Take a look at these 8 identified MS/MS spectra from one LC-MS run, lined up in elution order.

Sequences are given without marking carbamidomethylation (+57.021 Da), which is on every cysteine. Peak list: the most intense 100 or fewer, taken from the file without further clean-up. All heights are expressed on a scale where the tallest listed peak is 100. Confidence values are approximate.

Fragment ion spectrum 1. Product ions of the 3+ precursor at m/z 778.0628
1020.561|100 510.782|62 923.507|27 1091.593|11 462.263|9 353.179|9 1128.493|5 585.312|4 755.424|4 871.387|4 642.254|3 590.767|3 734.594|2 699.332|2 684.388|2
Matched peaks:
  585.31 y5
  684.39 y6 +V
  755.42 y7 +A
  923.51 y9 +PA
  462.26 y9^2+
  1020.56 y10 +P
  510.78 y10^2+
  1091.59 y11 +A
  699.33 b6
  1128.49 b10
  353.18 b3-H2O
Hits:
* ELQAEQNNSNLAPPAAVATHTR: 0.90

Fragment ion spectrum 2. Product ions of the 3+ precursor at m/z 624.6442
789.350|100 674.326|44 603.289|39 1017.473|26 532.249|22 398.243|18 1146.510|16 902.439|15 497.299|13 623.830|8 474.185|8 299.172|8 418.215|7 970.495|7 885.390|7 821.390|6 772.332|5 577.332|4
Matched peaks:
  418.22 y3 +NER
  532.25 y4 +N
  603.29 y5 +A
  674.33 y6 +A
  789.35 y7 +D
  902.44 y8 +I
  1017.47 y9 +D
  1146.51 y10 +E
  398.24 b5
  970.50 b11
  772.33 y7-NH3
Hits:
* GVAVAVASAEDIDAANNER: 0.99

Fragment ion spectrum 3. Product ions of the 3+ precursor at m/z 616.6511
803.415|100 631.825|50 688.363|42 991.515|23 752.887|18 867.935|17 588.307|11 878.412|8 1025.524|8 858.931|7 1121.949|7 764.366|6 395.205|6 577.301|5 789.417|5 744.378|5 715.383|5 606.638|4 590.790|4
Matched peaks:
  789.42 y6
  588.31 y10^2+
  631.83 y11^2+ +S
  688.36 y12^2+ +I
  752.89 y13^2+ +E
  803.42 y14^2+ +T
  867.94 y15^2+ +E
  744.38 b7
  858.93 y15-H2O^2+
Hits:
* LETEISALSDSELRER: 0.99

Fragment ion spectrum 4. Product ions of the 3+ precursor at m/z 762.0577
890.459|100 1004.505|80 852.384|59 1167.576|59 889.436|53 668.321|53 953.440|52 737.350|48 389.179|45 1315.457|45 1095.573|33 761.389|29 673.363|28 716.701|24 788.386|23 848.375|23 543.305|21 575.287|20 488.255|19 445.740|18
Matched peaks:
  737.35 y7
  852.38 y8 +D
  953.44 y9 +T
  1167.58 y11 +TL
  1004.51 b9
  575.29 y5-H2O
  673.36 y7-CH4SO
  788.39 y8-CH4SO
  889.44 y9-CH4SO
Hits:
* IYADKENGIITLTDSGIGM[+15.9949]TR: 0.90

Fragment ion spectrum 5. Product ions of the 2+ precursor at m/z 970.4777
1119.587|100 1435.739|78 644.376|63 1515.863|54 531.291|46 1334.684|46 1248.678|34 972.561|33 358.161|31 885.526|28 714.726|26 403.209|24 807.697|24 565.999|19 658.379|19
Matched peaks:
  531.29 y4
  644.38 y5 +L
  885.53 y7 +QL
  972.56 y8 +S
  1119.59 y9 +M[+15.9949]
  1334.68 y11 +SQ
  1435.74 y12 +T
  358.16 b3 +IDE
Hits:
* IDEFTSQM[+15.9949]SQLLQVER: 0.99

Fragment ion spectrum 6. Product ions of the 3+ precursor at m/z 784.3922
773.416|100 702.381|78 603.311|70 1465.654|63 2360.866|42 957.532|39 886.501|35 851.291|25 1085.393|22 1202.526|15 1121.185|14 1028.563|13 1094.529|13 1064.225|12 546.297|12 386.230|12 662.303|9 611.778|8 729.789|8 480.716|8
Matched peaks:
  546.30 y4
  603.31 y5 +G
  702.38 y6 +V
  773.42 y7 +A
  886.50 y8 +I
  957.53 y9 +A
  1028.56 y10 +A
  662.30 b11^2+
  1465.65 b13 +AA
Hits:
* LKSEIDDEYTEAAIAVGLEER: 0.90

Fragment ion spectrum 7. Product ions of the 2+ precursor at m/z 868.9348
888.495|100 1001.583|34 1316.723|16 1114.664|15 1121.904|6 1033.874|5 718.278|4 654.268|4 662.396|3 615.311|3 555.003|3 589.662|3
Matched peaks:
  662.40 y6
  888.50 y8 +PE
  1001.58 y9 +L
  1114.66 y10 +L
  1316.72 y12 +DS
  718.28 b7-H2O
  615.31 internal PEAFAV
Hits:
* GESM[+15.9949]DSLLPEAFAVVR: 0.90

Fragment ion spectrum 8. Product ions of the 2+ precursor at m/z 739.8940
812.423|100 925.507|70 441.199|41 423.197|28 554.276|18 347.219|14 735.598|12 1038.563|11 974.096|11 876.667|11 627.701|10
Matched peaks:
  812.42 y7
  925.51 y8 +I
  1038.56 y9 +L
  441.20 b4
  554.28 b5 +L
Hits:
* [-17.0265]-QLSELISSYQSLK: 0.90

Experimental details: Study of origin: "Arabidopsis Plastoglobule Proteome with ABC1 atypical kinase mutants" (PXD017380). Sample source (organism): Arabidopsis thaliana. Sample details: strain: Col-0; time: 2.5 weeks growth; medium: soil, 16 hour photoperiod. Proteolysis: trypsin. Measured on Q Exactive.